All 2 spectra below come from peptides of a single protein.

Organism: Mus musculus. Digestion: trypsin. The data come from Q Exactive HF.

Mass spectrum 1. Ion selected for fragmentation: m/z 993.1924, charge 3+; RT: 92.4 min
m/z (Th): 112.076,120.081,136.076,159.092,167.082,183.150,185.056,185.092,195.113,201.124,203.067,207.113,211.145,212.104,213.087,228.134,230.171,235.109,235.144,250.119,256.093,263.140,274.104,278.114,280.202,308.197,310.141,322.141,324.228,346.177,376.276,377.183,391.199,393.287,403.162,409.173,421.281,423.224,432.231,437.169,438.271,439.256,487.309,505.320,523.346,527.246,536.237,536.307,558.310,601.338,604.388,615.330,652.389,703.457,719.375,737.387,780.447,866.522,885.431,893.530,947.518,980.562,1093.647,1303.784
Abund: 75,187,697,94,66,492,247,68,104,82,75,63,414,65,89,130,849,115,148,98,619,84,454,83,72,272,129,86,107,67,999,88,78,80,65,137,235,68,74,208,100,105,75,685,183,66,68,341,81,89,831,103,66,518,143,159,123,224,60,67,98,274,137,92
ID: DSAYVTWDPPIIDGGSPIINYVVEK(+229.16)
Probability correct: 99%
Assignments:
ion	m/z
y1	376.276
intact tag	230.171
y3	604.388
immonium Y	136.076
y2	505.320
b3-H2O	256.093
y4	703.457
int. PI-CO	183.150
b3	274.104
int. PI	211.145
int. PPIID	536.307
y6	980.562
int. PPI	308.197
b2-H2O	185.056
int. PPII	421.281
y5	866.522
b4	437.169
int. YV-CO	235.144
y7	1093.647
a4	409.173
int. IN	228.134
int. DPP	310.141
int. AY	235.109
int. PII	324.228
int. PIID	439.256
int. PP	195.113
int. PIIN	438.271
int. NY-CO	250.119
immonium W	159.092
y9	1303.784
int. PIINY	601.338
int. DP	213.087
int. NYV	377.183
int. SAY	322.141
int. YV	263.140
int. NY	278.114
int. VT	201.124
int. INY	391.199
y2-H2O	487.309
b2	203.067
b5	536.237
int. DPPI	423.224
int. SP	185.092
int. SP-H2O	167.082
int. TWD	403.162
int. AY-CO	207.113

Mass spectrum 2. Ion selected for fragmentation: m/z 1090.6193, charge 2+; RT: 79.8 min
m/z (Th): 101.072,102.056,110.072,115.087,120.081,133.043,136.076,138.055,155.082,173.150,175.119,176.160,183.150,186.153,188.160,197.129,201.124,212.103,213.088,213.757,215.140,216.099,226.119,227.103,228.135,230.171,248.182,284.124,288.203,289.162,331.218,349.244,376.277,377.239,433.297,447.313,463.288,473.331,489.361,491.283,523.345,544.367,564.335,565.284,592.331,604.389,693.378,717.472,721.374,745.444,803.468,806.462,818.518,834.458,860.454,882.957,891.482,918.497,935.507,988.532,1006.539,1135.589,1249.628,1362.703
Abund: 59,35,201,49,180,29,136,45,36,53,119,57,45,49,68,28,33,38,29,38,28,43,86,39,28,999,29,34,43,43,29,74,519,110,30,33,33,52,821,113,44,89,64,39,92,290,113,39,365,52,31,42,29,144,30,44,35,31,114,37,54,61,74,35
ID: (+229.16)-FNTEITAENLTIN(+0.98)LK(+229.16)
Probability correct: 99%
Assignments:
ion	m/z
intact tag	230.171
y2	489.361
y1	376.277
b4	721.374
y3	604.389
immonium F	120.081
b5	834.458
b6	935.507
a4	693.378
b2	491.283
b1	377.239
b3	592.331
a1	349.244
b9	1249.628
a3	564.335
b8	1135.589
b7	1006.539
int. NT	216.099
a5	806.462
y4	717.472
b7-H2O	988.532
b10	1362.703
immonium E	102.056
a2	463.288
y5	818.518
int. NL	228.135
int. IT-H2O	197.129
int. IT	215.140

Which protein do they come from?
Titin (Ttn, A2ASS6).